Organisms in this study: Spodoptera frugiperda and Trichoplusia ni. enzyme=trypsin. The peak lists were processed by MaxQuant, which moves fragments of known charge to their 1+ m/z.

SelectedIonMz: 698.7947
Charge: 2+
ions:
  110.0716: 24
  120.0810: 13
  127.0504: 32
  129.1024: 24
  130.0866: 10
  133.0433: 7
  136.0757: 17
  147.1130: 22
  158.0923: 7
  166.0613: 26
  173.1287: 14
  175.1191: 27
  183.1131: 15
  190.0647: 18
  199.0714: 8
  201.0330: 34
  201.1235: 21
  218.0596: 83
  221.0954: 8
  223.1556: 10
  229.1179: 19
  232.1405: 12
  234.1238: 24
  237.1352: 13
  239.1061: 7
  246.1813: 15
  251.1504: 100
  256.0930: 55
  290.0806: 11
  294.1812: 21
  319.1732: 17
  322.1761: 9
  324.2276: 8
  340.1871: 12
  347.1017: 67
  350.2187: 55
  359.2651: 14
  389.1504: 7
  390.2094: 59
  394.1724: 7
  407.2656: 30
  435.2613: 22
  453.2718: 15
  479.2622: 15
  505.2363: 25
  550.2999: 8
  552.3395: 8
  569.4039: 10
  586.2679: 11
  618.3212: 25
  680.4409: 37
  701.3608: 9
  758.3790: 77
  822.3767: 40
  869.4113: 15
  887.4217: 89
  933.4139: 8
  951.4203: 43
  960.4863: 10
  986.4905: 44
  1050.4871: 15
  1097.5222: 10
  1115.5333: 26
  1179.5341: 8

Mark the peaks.
| m/z | ion |
|---|---|
| 887.4217 | y9-CH4SO |
| 218.0596 | b2 |
| 758.3790 | y8-CH4SO |
| 347.1017 | b3 |
| 390.2094 | y4 |
| 986.4905 | y10-CH4SO |
| 951.4203 | y9 |
| 822.3767 | y8 |
| 175.1191 | y1 |
| 1115.5333 | y11-CH4SO |
| 618.3212 | y6 |
| 505.2363 | y5 |
| 190.0647 | a2 |
| 319.1732 | y3 |
| 1050.4871 | y10 |
| 232.1405 | y2 |
| 701.3608 | y7-CH4SO |
| 1179.5341 | y11 |
| 933.4139 | y9-H2O |
| 133.0433 | immonium C(cam) |
| 158.0923 | y1-NH3 |
| 389.1504 | internal-C(cam)EV |

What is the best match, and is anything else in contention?
GC(cam)EVEGM(ox)LDASGR
Assignment confidence: near certain
Competing matches: nothing close

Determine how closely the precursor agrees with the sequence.
Theoretical m/z = 698.7952, thus error = -0.7 ppm.

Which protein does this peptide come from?
SFRICE_028975 (SFRICE_028975, A0A2H1WDH8, Spodoptera frugiperda), residues 331 to 343; the same sequence is also encoded elsewhere (other genes: 1).

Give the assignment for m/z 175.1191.
The m/z 175.1191 peak is y1, meaning the last residue (R), charge 1+.

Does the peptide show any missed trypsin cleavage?
Missed sites: 0.